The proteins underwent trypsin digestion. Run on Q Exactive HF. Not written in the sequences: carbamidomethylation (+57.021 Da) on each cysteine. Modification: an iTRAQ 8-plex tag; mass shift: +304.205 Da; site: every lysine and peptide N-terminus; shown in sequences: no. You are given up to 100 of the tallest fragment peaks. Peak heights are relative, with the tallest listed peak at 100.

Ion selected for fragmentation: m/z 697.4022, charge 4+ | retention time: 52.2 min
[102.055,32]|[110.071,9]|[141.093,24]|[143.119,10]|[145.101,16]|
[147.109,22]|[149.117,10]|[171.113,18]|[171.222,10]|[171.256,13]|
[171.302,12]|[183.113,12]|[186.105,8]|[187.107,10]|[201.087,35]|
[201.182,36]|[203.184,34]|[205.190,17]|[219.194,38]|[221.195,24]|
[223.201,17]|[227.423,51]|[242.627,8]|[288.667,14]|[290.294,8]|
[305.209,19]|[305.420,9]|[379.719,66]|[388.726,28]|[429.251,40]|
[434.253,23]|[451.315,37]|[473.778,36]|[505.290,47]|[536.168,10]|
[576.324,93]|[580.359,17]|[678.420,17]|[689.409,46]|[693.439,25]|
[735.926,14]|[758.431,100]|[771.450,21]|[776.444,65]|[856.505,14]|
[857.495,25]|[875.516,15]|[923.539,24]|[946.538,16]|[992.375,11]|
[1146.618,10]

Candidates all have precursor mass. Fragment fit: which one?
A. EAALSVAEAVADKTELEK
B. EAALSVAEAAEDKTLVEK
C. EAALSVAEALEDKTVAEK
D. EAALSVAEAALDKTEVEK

A
Ion matches (b and y): 16 for A, 11 for B, 11 for C and 11 for D.

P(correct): 0.99
Assignments: y1 = 451.32, y2 = 580.36, y3 = 693.44, y5 = 923.54, y6++ = 678.42, y7++ = 735.93, y8++ = 771.45, y10++ = 856.51, b1 = 434.25, b2 = 505.29, b3 = 576.32, b4 = 689.41, b5 = 776.44, b6 = 875.52, b7 = 946.54, b9 = 1146.62, b5-H2O = 758.43, b6-H2O = 857.50, internal-VA-CO = 143.12, internal-VA = 171.11, internal-SV = 187.11, internal-AE = 201.09, immonium E = 102.06, whole tag = 305.21